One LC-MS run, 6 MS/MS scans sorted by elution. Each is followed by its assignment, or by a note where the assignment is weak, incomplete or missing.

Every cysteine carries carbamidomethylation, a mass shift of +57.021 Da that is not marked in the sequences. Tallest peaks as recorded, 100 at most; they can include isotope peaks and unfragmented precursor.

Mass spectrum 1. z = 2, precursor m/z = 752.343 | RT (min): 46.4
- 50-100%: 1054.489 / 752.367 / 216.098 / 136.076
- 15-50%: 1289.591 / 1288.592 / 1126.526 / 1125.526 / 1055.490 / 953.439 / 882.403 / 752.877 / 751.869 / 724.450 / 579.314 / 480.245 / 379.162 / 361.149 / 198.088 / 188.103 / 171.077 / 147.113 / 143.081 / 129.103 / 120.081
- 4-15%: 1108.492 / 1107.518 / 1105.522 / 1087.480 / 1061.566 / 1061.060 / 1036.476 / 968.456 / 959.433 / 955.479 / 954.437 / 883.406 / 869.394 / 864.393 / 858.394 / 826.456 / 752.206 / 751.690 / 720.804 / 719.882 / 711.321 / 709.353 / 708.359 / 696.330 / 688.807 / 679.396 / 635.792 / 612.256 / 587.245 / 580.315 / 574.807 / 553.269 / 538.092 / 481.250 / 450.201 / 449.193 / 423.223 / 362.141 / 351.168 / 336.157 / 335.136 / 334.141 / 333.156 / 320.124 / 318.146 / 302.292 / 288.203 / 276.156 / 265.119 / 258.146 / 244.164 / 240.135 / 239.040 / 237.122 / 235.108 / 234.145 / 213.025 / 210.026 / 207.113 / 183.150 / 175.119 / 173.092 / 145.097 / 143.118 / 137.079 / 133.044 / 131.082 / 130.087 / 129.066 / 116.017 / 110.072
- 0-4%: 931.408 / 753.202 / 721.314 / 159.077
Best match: none found

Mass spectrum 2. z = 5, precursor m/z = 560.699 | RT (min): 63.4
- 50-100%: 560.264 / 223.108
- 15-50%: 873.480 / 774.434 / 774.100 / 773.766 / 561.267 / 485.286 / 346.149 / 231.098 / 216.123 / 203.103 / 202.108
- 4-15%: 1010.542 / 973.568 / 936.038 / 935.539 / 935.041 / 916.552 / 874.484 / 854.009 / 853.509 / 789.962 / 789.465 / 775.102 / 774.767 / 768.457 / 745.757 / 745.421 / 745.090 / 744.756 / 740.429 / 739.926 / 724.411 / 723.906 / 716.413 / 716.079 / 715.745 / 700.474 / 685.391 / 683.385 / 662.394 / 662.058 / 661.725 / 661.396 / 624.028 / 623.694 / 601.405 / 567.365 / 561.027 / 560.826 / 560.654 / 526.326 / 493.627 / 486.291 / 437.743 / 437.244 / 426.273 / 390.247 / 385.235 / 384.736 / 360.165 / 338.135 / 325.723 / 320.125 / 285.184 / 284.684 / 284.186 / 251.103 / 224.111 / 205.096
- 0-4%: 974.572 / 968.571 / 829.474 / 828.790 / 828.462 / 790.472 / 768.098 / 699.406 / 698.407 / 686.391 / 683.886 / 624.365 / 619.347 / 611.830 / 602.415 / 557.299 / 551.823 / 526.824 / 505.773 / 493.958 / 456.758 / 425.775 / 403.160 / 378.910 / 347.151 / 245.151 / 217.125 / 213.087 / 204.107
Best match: TESYSSYIYKVLKQVHPDTGISKR (0.99)
PTMs: none; Formula: C126H199N33O39; Bonds covered: 13 of 23; From protein: Histone H2B (Esi_0037_0094, D7FWI8); Protein's organism: Ectocarpus siliculosus; Residues whose order the peaks leave open: T1-E2, S3-Y4, Y7-I8, K13-V15, P17-D18, T19-I21, S22-R24
Fragment annotation: 203.103: a2+; 204.107: a2+ 13C; 213.087: b2-H2O+; 231.098: b2+; 320.125: internal-SYS-H2O; 338.135: internal-SYS; 390.247: y3+; 437.244: y8++; 437.743: y8++ 13C; 505.773: y9++; 557.299: precursor-NH3^5; 623.694: y16+++; 624.028: y16+++ 13C; 624.365: y16+++ 13C2; 661.396: y6+; 662.394: y6+ 13C; 683.385: y12++; 683.886: y12++ 13C; 715.745: y18+++; 716.079: y18+++ 13C; 716.413: y18+++ 13C2; 739.926: y13++; 740.429: y13++ 13C; 744.756: y19+++; 745.090: y19+++ 13C; 745.421: y19+++ 13C2; 745.757: y19+++ 13C3; 773.766: y20+++; 774.100: y20+++ 13C; 774.434: y20+++ 13C2; 774.767: y20+++ 13C3; 789.465: y14++; 789.962: y14++ 13C; 853.509: y15++; 854.009: y15++ 13C; 873.480: y8+; 874.484: y8+ 13C; 935.041: y16++; 935.539: y16++ 13C; 936.038: y16++ 13C2; 1010.542: y9+
Another precursor seems to contribute: FGSEVTVLIR [z=2] - 205.096: b2+; 601.405: y5+; 700.474: y6+; 916.552: y8+; 973.568: y9+

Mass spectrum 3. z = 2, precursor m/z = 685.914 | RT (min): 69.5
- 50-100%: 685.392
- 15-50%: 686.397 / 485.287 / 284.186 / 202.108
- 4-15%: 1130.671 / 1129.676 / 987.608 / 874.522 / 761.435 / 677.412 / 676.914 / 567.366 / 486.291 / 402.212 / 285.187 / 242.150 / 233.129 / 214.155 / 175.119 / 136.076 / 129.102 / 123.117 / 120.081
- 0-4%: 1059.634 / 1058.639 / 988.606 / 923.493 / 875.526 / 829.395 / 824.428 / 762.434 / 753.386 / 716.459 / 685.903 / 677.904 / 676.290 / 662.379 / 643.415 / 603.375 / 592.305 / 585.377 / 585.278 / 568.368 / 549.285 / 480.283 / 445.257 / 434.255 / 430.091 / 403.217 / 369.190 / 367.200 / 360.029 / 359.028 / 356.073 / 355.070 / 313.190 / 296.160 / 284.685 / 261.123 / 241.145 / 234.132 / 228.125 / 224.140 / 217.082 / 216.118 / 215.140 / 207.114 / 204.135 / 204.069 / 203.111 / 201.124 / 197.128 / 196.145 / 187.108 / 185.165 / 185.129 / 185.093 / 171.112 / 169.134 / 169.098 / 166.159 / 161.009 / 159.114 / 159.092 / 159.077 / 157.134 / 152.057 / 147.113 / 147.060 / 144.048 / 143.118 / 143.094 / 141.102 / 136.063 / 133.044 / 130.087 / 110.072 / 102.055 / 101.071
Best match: QIAALLVLDKMR (0.99)
PTMs: none; Formula: C61H111N17O16S; Bonds covered: 8 of 11; From protein: CbbX protein (cbbX, D8LPQ0); Protein's organism: Ectocarpus siliculosus; Residues whose order the peaks leave open: Q1-I2, V7-L8, K10-M11
Fragment annotation: 101.071: a1+; 175.119: y1+; 214.155: a2+; 224.140: b2-H2O+; 242.150: b2+; 296.160: b3-NH3+; 313.190: b3+; 367.200: b4-NH3+; 434.255: y3+; 480.283: b5-NH3+; 549.285: y4+; 676.914: precursor-H2O++; 677.412: precursor-NH3++; 761.435: y6+; 762.434: y6+ 13C; 874.522: y7+; 875.526: y7+ 13C; 987.608: y8+; 988.606: y8+ 13C; 1058.639: y9+; 1059.634: y9+ 13C; 1129.676: y10+; 1130.671: y10+ 13C

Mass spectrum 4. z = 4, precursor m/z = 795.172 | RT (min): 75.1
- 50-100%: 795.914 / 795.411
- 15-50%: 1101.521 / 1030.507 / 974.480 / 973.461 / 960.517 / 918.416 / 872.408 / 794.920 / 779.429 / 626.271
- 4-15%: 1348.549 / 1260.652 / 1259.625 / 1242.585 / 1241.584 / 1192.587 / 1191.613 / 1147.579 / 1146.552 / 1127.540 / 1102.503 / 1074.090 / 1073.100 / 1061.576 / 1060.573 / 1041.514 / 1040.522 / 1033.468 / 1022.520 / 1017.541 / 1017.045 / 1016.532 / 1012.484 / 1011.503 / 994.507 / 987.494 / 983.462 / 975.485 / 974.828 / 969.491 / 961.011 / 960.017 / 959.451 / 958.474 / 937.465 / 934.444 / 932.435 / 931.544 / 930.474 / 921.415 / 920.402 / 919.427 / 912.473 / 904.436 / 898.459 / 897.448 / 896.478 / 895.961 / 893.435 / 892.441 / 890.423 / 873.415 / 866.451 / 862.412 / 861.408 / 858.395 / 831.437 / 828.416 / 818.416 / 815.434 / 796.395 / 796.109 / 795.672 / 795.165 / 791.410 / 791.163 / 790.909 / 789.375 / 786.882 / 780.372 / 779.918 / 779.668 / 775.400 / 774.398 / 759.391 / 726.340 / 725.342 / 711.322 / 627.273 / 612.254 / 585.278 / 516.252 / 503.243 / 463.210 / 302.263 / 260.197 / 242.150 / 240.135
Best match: KQWSQM[+15.9949]DIIIKEITQQMETTKQNVLK (0.90)
PTMs: oxidation on M6; Formula: C138H233N37O44S2; Bonds covered: 13 of 25; From protein: ATP synthase subunit b, chloroplastic (atpF, D1J795); Protein's organism: Ectocarpus siliculosus; Residues whose order the peaks leave open: K1-W3, S4-Q5, M6-D7, T14-Q16, T19-V24, L25-K26
Fragment annotation: 240.135: b2-NH3+; 260.197: y2+; 790.909: precursor-NH3++++; 791.163: precursor-NH3++++ 13C; 791.410: precursor-NH3++++ 13C2; 795.165: precursor++++; 815.434: b13++; 831.437: y14++; 895.961: y15++; 912.473: y23+++; 920.402: b7+; 931.544: y8+; 960.017: y16++; 960.517: y16++ 13C; 961.011: y16++ 13C2; 1016.532: y17++; 1033.468: b8+; 1060.573: y9+; 1061.576: y9+ 13C; 1073.100: y18++; 1146.552: b9+; 1191.613: y10+; 1242.585: b10-NH3+; 1259.625: b10+; 1260.652: y21++

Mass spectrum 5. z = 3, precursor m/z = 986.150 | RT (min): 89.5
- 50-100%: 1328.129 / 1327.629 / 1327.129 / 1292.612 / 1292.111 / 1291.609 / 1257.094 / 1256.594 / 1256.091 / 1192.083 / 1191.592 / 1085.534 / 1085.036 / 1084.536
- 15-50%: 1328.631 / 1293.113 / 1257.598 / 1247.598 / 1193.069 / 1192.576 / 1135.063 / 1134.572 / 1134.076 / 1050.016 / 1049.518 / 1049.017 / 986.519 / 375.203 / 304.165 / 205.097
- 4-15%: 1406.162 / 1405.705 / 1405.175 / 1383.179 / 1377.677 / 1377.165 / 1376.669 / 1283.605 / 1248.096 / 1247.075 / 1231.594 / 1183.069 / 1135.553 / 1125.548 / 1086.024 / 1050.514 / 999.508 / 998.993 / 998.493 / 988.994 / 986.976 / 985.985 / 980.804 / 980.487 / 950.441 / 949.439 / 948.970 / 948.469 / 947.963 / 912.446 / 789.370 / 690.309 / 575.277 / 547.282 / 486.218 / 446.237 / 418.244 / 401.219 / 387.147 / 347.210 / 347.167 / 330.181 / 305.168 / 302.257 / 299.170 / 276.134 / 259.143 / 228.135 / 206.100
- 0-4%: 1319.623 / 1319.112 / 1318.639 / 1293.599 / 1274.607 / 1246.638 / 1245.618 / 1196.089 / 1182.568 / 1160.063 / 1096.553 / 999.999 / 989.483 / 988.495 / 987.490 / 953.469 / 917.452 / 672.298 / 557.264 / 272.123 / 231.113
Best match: FGVAAEDVATTAYEIVRVDR[+14.0157]DSGELVC (0.90); alternatively FGVAAEDVATTAYEIVR[+14.0157]VDRDSGELVC (0.05)
PTMs: methylation on R20; Formula: C127H202N34O45S; Bonds covered: 14 of 26; From protein: Superoxide dismutase (Esi_0056_0049, D8LPY1); Protein's organism: Ectocarpus siliculosus; Residues whose order the peaks leave open: Y13-D19, R20-E24, L25-C27
Fragment annotation for the leading candidate: 205.097: b2+; 206.100: b2+ 13C; 228.135: internal-GVA; 272.123: internal-AAE; 299.170: internal-GVAA; 304.165: b3+; 305.168: b3+ 13C; 375.203: b4+; 387.147: internal-AAED; 418.244: a5+; 446.237: b5+; 547.282: a6+; 557.264: b6-H2O+; 575.277: b6+; 672.298: b7-H2O+; 690.309: b7+; 789.370: b8+; 912.446: y15++; 947.963: y16++; 948.469: y16++ 13C; 948.970: y16++ 13C2; 949.439: y8+; 950.441: y8+ 13C; 980.487: precursor-NH3+++; 989.483: y17-H2O++; 998.493: y17++; 998.993: y17++ 13C; 1049.017: y18++; 1049.518: y18++ 13C; 1050.016: y18++ 13C2; 1050.514: y18++ 13C3; 1084.536: y19++; 1085.036: y19++ 13C; 1085.534: y19++ 13C2; 1125.548: y20-NH3++; 1134.076: y20++; 1134.572: y20++ 13C; 1182.568: y21-H2O++; 1183.069: y21-H2O++ 13C; 1191.592: y21++; 1247.075: y22-H2O++; 1247.598: y22-NH3++; 1248.096: y22-NH3++ 13C; 1256.091: y22++; 1256.594: y22++ 13C; 1257.094: y22++ 13C2; 1257.598: y22++ 13C3; 1283.605: b24++; 1291.609: y23++; 1292.111: y23++ 13C; 1292.612: y23++ 13C2; 1293.113: y23++ 13C3; 1318.639: y24-NH3++; 1327.129: y24++; 1327.629: y24++ 13C; 1328.129: y24++ 13C2; 1328.631: y24++ 13C3; 1376.669: y25++; 1377.165: y25++ 13C; 1377.677: y25++ 13C2; 1405.175: y26++

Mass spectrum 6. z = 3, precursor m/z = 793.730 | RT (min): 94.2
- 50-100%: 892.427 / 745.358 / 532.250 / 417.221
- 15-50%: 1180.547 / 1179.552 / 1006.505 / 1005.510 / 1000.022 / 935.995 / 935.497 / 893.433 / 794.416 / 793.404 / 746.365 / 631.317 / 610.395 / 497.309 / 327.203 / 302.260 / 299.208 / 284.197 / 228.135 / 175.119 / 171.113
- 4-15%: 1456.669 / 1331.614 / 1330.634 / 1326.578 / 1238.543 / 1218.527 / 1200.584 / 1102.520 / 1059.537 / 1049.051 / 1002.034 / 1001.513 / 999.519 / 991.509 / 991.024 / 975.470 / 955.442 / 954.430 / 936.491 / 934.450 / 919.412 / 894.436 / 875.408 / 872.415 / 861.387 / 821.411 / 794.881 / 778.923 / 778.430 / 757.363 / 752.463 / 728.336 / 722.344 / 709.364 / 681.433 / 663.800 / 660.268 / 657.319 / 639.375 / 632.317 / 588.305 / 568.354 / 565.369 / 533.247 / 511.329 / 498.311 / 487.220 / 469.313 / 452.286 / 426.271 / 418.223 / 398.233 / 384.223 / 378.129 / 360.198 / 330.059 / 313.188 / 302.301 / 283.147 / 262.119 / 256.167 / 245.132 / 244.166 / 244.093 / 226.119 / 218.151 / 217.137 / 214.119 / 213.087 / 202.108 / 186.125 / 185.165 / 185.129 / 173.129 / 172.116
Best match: LGGVVAIAAATE[+14.0157]M[+15.9949]CLFNVDGGQR (0.90)
PTMs: methylation on E12 and oxidation on M13; Formula: C101H167N29O33S2; Bonds covered: 16 of 22; From protein: Prohibitin (Phb1, D7FVV6); Protein's organism: Ectocarpus siliculosus; Residues whose order the peaks leave open: L1-G2, A10-C14, G21-Q22
Fragment annotation: 171.113: b2+; 172.116: b2+ 13C; 175.119: y1+; 185.129: internal-AI; 186.125: internal-NV-CO; 214.119: internal-NV; 228.135: b3+; 256.167: internal-GVV; 262.119: internal-FN; 284.197: internal-VAI; 299.208: a4+; 313.188: internal-GGVV; 327.203: b4+; 360.198: y3+; 417.221: y4+; 418.223: y4+ 13C; 426.271: b5+; 469.313: a6+; 497.309: b6+; 498.311: b6+ 13C; 532.250: y5+; 610.395: b7+; 631.317: y6+; 632.317: y6+ 13C; 681.433: b8+; 745.358: y7+; 746.365: y7+ 13C; 752.463: b9+; 875.408: y8-NH3+; 892.427: y8+; 893.433: y8+ 13C; 894.436: y8+ 13C2; 1005.510: y9+; 1006.505: y9+ 13C

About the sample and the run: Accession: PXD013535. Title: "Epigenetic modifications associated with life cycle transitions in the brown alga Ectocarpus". Sample species: Ectocarpus siliculosus. The enzyme used for digestion was trypsin. Acquisition: HCD on Q Exactive HF-X.